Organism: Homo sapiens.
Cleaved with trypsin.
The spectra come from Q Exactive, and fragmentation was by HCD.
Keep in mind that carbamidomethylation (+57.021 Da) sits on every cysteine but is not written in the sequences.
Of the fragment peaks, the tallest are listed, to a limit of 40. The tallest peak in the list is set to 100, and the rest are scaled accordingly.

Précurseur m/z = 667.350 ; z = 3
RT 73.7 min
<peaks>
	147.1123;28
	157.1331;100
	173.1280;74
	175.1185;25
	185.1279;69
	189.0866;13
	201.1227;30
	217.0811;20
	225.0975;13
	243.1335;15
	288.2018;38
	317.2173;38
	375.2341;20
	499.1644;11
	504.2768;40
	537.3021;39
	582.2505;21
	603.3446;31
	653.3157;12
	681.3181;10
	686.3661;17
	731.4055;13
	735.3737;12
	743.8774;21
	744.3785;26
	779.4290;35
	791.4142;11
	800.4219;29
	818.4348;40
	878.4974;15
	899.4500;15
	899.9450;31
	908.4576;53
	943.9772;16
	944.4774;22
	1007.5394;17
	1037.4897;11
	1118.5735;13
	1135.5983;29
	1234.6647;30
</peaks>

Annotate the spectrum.
y1 +K (147.1123), y2 +K(+42.01) (317.2173), y4 +GY (537.3021), y6 +LE (779.4290), y7 +V (878.4974), y8 +E (1007.5394), y8(2+) (504.2768), y9 +Q (1135.5983), y10 +V (1234.6647), y11(2+) +H (686.3661), y12(2+) +D (743.8774), y13(2+) +L (800.4219), y15(2+) +SE (908.4576), y16(2+) +A (943.9772), b2 +LA (185.1279), y9-NH3 (1118.5735), y13-H2O(2+) (791.4142), y15-H2O(2+) (899.4500), y15-NH3(2+) (899.9450), a2 (157.1331), internal-SE-CO (189.0866), internal-SE (217.0811), internal-EL (243.1335), y12(2+)+i (744.3785), y16(2+)+i (944.4774)

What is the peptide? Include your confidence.
LASELDHVQEVLEGYK(+42.01)K [strong]